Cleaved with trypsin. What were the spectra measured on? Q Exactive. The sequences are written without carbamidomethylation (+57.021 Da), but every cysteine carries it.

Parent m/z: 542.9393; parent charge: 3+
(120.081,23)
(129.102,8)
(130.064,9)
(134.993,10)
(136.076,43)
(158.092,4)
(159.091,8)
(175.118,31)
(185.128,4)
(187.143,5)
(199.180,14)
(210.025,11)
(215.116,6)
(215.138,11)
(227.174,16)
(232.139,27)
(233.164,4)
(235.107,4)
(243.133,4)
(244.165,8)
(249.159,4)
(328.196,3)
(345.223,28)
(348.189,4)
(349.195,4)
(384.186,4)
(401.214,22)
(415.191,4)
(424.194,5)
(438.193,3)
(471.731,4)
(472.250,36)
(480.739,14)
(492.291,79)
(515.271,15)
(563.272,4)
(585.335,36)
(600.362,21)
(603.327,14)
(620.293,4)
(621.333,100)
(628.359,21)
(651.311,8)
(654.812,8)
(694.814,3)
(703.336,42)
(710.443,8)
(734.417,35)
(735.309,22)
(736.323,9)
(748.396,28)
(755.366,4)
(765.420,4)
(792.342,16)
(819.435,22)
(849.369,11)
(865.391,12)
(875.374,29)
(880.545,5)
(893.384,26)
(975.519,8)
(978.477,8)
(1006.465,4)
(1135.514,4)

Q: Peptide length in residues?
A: The peptide is 14 residues long.

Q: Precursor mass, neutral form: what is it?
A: Subtract 1.00728 from the m/z and multiply the result by 3: 1625.796 Da.

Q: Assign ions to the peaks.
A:
175.12 → y1+ +R
232.14 → y2+ +G
345.22 → y3+ +L
492.29 → y4+ +F
621.33 → y5+ +E
734.42 → y6+ +L
563.27 → b4+
620.29 → b5+ +G
792.34 → b7+ +DG
893.38 → b8+ +T
1006.47 → b9+ +L
1135.51 → b10+ +E
158.09 → y1-NH3+
215.12 → y2-NH3+
328.20 → y3-NH3+
603.33 → y5-H2O+
875.37 → b8-H2O+
438.19 → b8-H2O++
349.20 → a3+
865.39 → a8+
978.48 → a9+
187.14 → internal TL-CO
215.14 → internal TL
243.13 → internal LE
120.08 → immonium F
136.08 → immonium Y
159.09 → immonium W

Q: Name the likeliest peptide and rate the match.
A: GRYWGDGTLEFLGR
Reliability: secure, 99%
Lower-ranked matches: nothing close

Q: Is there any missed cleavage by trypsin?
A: Missed after R2; count 1.

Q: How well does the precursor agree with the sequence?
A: theoretical_mz=542.9390; error=+0.6 ppm.

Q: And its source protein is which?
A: Pyochelin synthetase PchE (pchE, G3XCV2), residues 929 to 942.

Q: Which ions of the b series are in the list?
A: b4, b5, b7, b8, b9 and b10.